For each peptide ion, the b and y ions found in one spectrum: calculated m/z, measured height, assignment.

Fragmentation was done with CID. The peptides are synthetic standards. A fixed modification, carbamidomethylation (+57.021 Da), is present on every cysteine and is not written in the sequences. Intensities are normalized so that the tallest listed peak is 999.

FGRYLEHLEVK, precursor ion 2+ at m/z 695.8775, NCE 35
'573.29' '999' b9²⁺, '622.82' '568' b10²⁺, '1145.57' '277' b9, '508.77' '231' b8²⁺, '766.39' '172' b6, '1016.53' '133' b8, '452.23' '124' b7²⁺, '903.45' '119' b7, '625.37' '117' y5, '246.18' '65' y2
'1244.64' '63' b10, '637.35' '54' b5, '488.31' '39' y4, '375.22' '29' y3, '1030.56' '28' y8, '754.41' '22' y6, '361.20' '17' b3, '313.19' '17' y5²⁺, '593.83' '9' y9²⁺, '867.49' '8' y7
'524.26' '8' b4, '434.25' '1' y7²⁺, '1243.68' '1' y10, '319.18' '1' b5²⁺, '383.70' '1' b6²⁺

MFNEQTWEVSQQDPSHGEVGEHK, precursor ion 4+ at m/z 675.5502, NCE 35
'767.85' '999' y14²⁺, '817.38' '579' y15²⁺, '881.90' '398' y16²⁺, '807.69' '310' y21³⁺, '545.26' '286' y15³⁺, '596.27' '279' y11²⁺, '724.33' '279' y13²⁺, '1066.43' '240' b8, '650.26' '234' b5, '650.30' '234' y17³⁺
'660.30' '212' y12²⁺, '538.76' '208' y10²⁺, '512.23' '185' y14³⁺, '856.72' '176' y22³⁺, '751.31' '132' b6, '937.39' '88' b7, '588.27' '76' y16³⁺, '1165.50' '60' b9, '483.22' '54' y13³⁺, '755.37' '53' y7
'569.30' '41' y5, '522.20' '39' b4, '726.67' '37' y19³⁺, '279.12' '35' b2, '446.72' '35' y8²⁺, '851.70' '28' b22³⁺, '1076.51' '25' y10, '974.94' '23' y17²⁺, '470.24' '22' y4, '393.16' '19' b3
'1025.47' '19' y18²⁺, '284.17' '18' y2, '490.23' '17' y9²⁺, '892.43' '15' y8, '698.35' '12' y6, '1252.53' '10' b10, '1089.50' '9' y19²⁺, '440.54' '8' y12³⁺, '1380.59' '7' b11, '252.46' '7' y7³⁺
'285.16' '7' y5²⁺, '298.15' '6' y8³⁺, '378.19' '6' y7²⁺, '979.46' '6' y9, '359.51' '5' y10³⁺, '327.16' '5' y9³⁺, '1191.54' '4' y11, '233.45' '2' y6³⁺, '683.98' '2' y18³⁺, '413.21' '2' y3
'207.11' '2' y3²⁺, '1001.42' '2' b17²⁺, '1208.51' '1' b21²⁺

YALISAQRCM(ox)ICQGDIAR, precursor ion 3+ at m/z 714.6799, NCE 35
'841.38' '999' y14²⁺, '897.92' '454' y15²⁺, '954.47' '284' y16²⁺, '797.87' '209' y13²⁺, '762.35' '140' y12²⁺, '348.19' '129' b3, '698.32' '119' y11²⁺, '819.38' '89' y7, '461.28' '74' b4, '605.79' '70' b10²⁺
'235.11' '67' b2, '620.27' '57' y10²⁺, '531.29' '54' y5, '659.35' '42' y6, '662.33' '34' b11²⁺, '903.50' '33' b8, '359.24' '31' y3, '619.34' '30' b6, '806.38' '28' b13²⁺, '548.31' '26' b5
'932.46' '25' y8, '892.40' '24' b15²⁺, '747.40' '24' b7, '742.35' '21' b12²⁺, '948.94' '18' b16²⁺, '984.46' '18' b17²⁺, '1323.65' '16' b11, '532.27' '16' b9²⁺, '540.25' '15' y9²⁺, '410.19' '13' y7²⁺
'834.89' '10' b14²⁺, '1079.50' '9' y9, '246.16' '8' y2, '1210.57' '8' b10, '1239.53' '8' y10, '1063.54' '7' b9, '466.73' '7' y8²⁺, '452.26' '6' b8²⁺, '474.27' '6' y4, '330.18' '2' y6²⁺
'266.15' '1' y5²⁺, '1483.69' '1' b12, '1594.72' '1' y13

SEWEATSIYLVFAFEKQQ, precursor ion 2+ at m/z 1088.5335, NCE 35
'897.45' '999' y7, '1272.66' '737' y10, '1279.62' '523' b11, '750.38' '475' y6, '996.51' '425' y8, '980.50' '402' y16²⁺, '679.34' '349' y5, '1109.60' '335' y9, '904.40' '269' b8, '532.20' '214' b4
'532.27' '214' y4, '555.30' '203' y9²⁺, '1644.79' '201' b14, '1644.86' '201' y14, '1067.47' '198' b9, '1901.93' '195' b16, '1180.55' '182' b10, '1472.78' '167' y12, '887.46' '162' y15²⁺, '1573.83' '156' y13
'403.16' '153' b3, '403.23' '153' y3, '1385.75' '149' y11, '1773.84' '133' b15, '1773.91' '133' y15, '603.24' '133' b5, '704.29' '130' b6, '1497.73' '120' b13, '787.42' '114' y13²⁺, '1426.69' '105' b12
'736.89' '78' y12²⁺, '791.32' '76' b7, '693.38' '58' y11²⁺

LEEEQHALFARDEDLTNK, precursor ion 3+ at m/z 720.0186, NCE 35
'958.46' '999' y16²⁺, '842.38' '514' b14²⁺, '765.39' '412' y13²⁺, '949.45' '377' b16²⁺, '893.94' '343' y15²⁺, '696.86' '278' y12²⁺, '950.46' '266' b8, '475.29' '260' y4, '829.42' '196' y14²⁺, '1022.98' '170' y17²⁺
'766.34' '162' b6, '661.34' '141' y11²⁺, '898.93' '130' b15²⁺, '243.13' '101' b2, '590.31' '92' y5, '604.80' '83' y10²⁺, '1006.47' '73' b17²⁺, '784.87' '70' b13²⁺, '837.37' '66' b7, '662.84' '56' b11²⁺
'834.38' '53' y7, '629.28' '45' b5, '531.26' '44' y9²⁺, '372.18' '41' b3, '501.22' '36' b4, '261.16' '36' y2, '362.20' '32' y3, '1097.53' '20' b9, '495.75' '15' y8²⁺, '1168.56' '11' b10
'419.19' '11' b7²⁺, '1061.52' '11' y9, '1208.59' '9' y10, '990.49' '7' y8, '549.27' '7' b9²⁺, '360.18' '3' y6²⁺, '1439.69' '3' b12, '1657.83' '2' y14, '1324.66' '2' b11, '1321.67' '1' y11
'1392.71' '1' y12, '1529.77' '1' y13

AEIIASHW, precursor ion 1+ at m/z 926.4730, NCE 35
'722.38' '999' b7, '342.16' '580' y2, '726.39' '546' y6, '500.23' '412' y4, '429.19' '383' y3, '613.31' '327' y5, '585.32' '147' b6, '498.29' '108' b5, '427.26' '88' b4, '314.17' '56' b3
'855.44' '37' y7

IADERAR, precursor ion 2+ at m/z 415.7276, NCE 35
'266.15' '999' y4²⁺, '175.12' '171' y1, '359.19' '120' y6²⁺, '323.67' '117' y5²⁺, '402.26' '69' y3, '656.34' '65' b6, '246.16' '64' y2, '531.30' '46' y4, '300.16' '43' b3, '585.30' '41' b5
'185.13' '41' b2, '717.36' '32' y6, '646.33' '32' y5, '429.20' '8' b4, '293.15' '5' b5²⁺

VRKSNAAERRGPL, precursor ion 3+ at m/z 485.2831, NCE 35
'299.69' '999' y5²⁺, '599.84' '797' y11²⁺, '442.28' '540' y4, '856.46' '292' b8, '399.73' '145' y7²⁺, '535.79' '133' y10²⁺, '471.30' '83' b4, '584.84' '79' b10²⁺, '585.35' '79' b5, '364.21' '69' y6²⁺
'613.35' '65' b11²⁺, '229.15' '49' y2, '384.27' '46' b3, '256.18' '44' b2, '506.79' '40' b9²⁺, '727.42' '40' y6, '328.70' '35' b6²⁺, '286.18' '32' y3, '656.38' '29' b6, '428.74' '27' b8²⁺
'598.38' '24' y5, '435.25' '14' y8²⁺, '293.18' '8' b5²⁺, '221.64' '8' y4²⁺, '492.27' '5' y9²⁺, '1012.56' '4' b9, '798.46' '4' y7, '192.64' '2' b3²⁺, '236.16' '2' b4²⁺